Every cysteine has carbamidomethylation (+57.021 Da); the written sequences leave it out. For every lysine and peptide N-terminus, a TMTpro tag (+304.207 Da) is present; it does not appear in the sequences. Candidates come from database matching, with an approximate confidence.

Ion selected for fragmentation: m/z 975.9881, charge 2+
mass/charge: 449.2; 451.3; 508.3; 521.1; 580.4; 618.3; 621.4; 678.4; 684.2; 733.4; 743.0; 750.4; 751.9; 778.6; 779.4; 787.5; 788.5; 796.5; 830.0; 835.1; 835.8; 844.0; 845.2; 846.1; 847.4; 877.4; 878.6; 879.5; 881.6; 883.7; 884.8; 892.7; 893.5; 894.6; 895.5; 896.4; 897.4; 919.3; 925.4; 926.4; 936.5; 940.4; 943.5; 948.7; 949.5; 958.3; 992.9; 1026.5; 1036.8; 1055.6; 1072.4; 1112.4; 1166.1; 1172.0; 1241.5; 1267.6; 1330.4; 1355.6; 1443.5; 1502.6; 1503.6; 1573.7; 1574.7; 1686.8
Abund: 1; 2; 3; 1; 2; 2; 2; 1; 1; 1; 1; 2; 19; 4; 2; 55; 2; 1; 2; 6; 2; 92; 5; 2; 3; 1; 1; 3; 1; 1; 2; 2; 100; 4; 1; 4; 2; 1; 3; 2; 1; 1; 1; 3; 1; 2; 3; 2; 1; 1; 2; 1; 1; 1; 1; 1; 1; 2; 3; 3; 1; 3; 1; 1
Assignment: DVVDYSEENFAIVF
Confidence: fairly high, 90%
Close rivals: none
Elemental formula: C84[13C]7H132N16[15N]2O29 | Share of listed intensity explained: 9% | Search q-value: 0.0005 | Source protein: V-type proton ATPase subunit B, brain isoform (ATP6V1B2, P21281) | Residues: 218-231 | Taxon: Homo sapiens | Observed mass: 1949.962 Da
Assignments:
b10(2+)	751.9
b5	896.4
b5+i	897.4
b10	1502.6
b10+i	1503.6
b11	1573.7
b11+i	1574.7

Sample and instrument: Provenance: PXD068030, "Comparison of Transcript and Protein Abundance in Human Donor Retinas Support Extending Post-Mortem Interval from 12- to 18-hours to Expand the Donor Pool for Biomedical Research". Organism: Homo sapiens. Experimental condition: material: retina (macular punch inferior to fovea); mixed in multiplex: post-mortem interval 12 h and 18 h, 7 donors; fraction: high pH fraction 21% acetonitrile. The sample was digested using trypsin. Instrument = Orbitrap Eclipse; fragmentation = CID. Fragments were measured at unit resolution, so match them within 0.5 m/z.